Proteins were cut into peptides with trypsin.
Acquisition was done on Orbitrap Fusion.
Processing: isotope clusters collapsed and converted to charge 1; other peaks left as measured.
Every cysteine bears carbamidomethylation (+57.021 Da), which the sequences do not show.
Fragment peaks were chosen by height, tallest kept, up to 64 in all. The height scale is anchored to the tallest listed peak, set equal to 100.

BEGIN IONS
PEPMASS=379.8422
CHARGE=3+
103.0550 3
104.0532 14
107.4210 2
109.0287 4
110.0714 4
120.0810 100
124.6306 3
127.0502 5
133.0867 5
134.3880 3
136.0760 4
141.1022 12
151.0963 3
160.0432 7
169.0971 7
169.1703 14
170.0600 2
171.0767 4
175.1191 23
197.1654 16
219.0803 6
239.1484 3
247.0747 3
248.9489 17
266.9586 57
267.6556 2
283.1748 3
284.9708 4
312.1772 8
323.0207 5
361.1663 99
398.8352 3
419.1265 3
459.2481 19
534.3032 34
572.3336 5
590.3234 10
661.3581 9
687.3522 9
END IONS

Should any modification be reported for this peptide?
No modifications to list.

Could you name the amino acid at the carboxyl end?
Arginine, i.e. R.

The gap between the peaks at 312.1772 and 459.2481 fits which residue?
Here the gap is 147.0709, a match for phenylalanine (F) with its residue mass of 147.0684.

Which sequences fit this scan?
FGDMDIFHR 98%

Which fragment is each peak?
104.0532 -> imm(M), 110.0714 -> imm(H), 120.0810 -> imm(F), 175.1191 -> y1, 312.1772 -> y2, 419.1265 -> int. GDMD, 459.2481 -> y3, 572.3336 -> y4, 687.3522 -> y5